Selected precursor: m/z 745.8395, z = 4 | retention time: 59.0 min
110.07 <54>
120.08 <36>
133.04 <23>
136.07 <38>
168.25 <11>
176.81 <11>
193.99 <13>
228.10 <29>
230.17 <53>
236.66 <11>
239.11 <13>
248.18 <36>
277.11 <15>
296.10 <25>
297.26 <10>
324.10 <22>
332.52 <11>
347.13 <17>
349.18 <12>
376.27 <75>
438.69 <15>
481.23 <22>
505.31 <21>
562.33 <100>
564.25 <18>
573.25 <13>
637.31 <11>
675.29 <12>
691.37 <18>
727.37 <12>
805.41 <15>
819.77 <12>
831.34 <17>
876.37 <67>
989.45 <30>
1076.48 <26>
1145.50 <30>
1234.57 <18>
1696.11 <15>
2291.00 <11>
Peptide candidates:
#1 TSGGRSESNLSSVC(+57.02)YIFESNNEGEK(+229.16): probable
Mods: carbamidomethylation on C14 and a TMT 6/10/11-plex tag on K25
Calculated monoisotopic mass: 2979.3719 Da
Error: -14.4 ppm
Bond coverage: 9 of 24
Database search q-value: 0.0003
From protein: DCC-interacting protein 13-alpha (Appl1, Q8K3H0)
Organism: Mus musculus
Neutral mass: 2979.329 Da
Residues whose order the peaks leave open: T1-E7, S8-N9, S12-N20
Ion assignments: 120.08: F immonium, 133.04: C(cam) immonium, 136.07: Y immonium, 230.17: whole tag, 277.11: internal FE, 296.10: internal C(+57.02)Y-CO, 324.10: internal C(+57.02)Y, 347.13: internal SVC(+57.02), 376.27: y(1)+, 438.69: b(9)++, 505.31: y(2)+, 562.33: y(3)+, 573.25: b(12)-H2O++, 675.29: b(7)+, 691.37: y(4)+, 805.41: y(5)+, 876.37: b(9)+, 989.45: b(10)+, 1076.48: b(11)+, 1145.50: b(21)++

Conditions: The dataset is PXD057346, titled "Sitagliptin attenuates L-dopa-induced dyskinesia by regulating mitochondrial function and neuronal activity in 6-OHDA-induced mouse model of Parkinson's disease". Organism of origin: Mus musculus. Sample details: run type: fraction series; material: striatum; mixed conditions: vehicle + L-dopa and sitagliptin + L-dopa; fraction: fraction 05. Enzymatic digestion was performed using trypsin. These are HCD spectra acquired on Orbitrap Exploris 240.